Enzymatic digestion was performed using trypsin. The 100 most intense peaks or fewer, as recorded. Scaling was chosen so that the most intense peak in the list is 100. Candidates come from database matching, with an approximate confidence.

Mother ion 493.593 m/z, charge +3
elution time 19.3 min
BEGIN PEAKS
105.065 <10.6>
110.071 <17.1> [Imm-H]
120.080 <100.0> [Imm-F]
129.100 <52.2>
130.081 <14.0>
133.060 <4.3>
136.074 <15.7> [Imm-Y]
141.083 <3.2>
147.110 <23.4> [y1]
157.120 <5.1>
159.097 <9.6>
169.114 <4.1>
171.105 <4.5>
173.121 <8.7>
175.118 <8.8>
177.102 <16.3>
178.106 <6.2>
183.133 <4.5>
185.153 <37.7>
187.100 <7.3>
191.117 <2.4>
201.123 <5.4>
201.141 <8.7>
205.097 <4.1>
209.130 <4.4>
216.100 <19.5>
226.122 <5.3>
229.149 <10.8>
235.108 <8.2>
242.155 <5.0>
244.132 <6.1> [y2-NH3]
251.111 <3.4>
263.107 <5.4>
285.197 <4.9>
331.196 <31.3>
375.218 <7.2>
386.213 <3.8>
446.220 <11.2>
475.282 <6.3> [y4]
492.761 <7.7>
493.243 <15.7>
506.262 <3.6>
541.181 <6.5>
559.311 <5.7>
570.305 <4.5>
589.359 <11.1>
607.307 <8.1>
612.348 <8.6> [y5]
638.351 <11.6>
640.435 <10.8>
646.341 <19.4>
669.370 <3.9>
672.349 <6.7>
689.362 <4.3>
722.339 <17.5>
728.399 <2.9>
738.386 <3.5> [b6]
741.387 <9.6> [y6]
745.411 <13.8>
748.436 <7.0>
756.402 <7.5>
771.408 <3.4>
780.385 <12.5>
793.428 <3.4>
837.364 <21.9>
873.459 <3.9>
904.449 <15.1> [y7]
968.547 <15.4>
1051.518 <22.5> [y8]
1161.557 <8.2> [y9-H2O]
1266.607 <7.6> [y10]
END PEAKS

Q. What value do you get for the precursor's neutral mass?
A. In daltons, 1477.757, from (m/z − 1.00728) × 3.

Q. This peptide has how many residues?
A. Its length is 12 residues.

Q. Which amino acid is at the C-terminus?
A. K, lysine.

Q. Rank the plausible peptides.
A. {"VLSQFYEHTLNK": "99%"}
Looks chimeric with: QLVSLDPSK, charge 2, m/z 493.78; its peaks: y3 331.196, y4 446.220, y5 559.311, y6 646.341, y7 745.411